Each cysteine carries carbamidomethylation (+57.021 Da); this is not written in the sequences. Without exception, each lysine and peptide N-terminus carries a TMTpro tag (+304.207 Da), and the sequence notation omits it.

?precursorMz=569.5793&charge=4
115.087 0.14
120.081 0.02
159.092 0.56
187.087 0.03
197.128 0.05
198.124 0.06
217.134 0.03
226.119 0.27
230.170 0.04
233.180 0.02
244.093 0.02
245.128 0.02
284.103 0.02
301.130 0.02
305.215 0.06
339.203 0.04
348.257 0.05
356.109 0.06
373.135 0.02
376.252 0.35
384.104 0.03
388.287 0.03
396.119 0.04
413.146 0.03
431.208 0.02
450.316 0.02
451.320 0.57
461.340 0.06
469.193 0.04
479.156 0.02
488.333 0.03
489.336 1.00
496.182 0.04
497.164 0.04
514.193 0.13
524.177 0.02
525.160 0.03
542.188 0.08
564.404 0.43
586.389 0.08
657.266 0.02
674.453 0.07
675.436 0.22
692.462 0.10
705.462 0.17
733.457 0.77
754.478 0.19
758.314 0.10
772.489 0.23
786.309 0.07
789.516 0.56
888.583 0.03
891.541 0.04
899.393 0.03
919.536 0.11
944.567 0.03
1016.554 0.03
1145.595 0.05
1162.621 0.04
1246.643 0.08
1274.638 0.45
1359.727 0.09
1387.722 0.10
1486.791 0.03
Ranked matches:
#1 ALPFWN(-17.03)EEIVPQIK, probability 75%
Interpreted peaks: 120.081: imm F | 159.092: imm W | 197.128: int(VP) | 198.124: int(PQ-CO) | 217.134: int(PF-CO) | 226.119: int(PQ) | 245.128: int(PF) | 284.103: int(WN(-17.03)) | 305.215: cleaved tag | 339.203: int(PQI) | 348.257: a1 | 356.109: int(N(-17.03)EE) | 376.252: b1 | 413.146: int(WN(-17.03)E) | 431.208: int(PFW) | 451.320: y1 | 461.340: a2 | 469.193: int(N(-17.03)EEI) | 489.336: b2 | 542.188: int(WN(-17.03)EE) | 564.404: y2 | 586.389: b3 | 657.266: int(PFWN(-17.03)E) | 674.453: y3-H2O | 675.436: y3-NH3 | 692.462: y3 | 705.462: a4 | 733.457: b4 | 772.489: y4-NH3 | 786.309: int(PFWN(-17.03)EE) | 789.516: y4 | 888.583: y5 | 891.541: a5 | 919.536: b5 | 1016.554: b6 | 1145.595: b7 | 1246.643: a8 | 1274.638: b8 | 1359.727: a9 | 1387.722: b9 | 1486.791: b10

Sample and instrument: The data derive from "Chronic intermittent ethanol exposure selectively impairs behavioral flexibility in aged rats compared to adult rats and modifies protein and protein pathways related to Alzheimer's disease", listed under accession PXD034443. Source organism: Rattus norvegicus. Sample details: material: hippocampus; time: young adult (8 weeks old at start); tmt mix: ethanol gavage and water gavage rats; fraction: 13. For digestion, trypsin was used. Instrument | Q Exactive HF.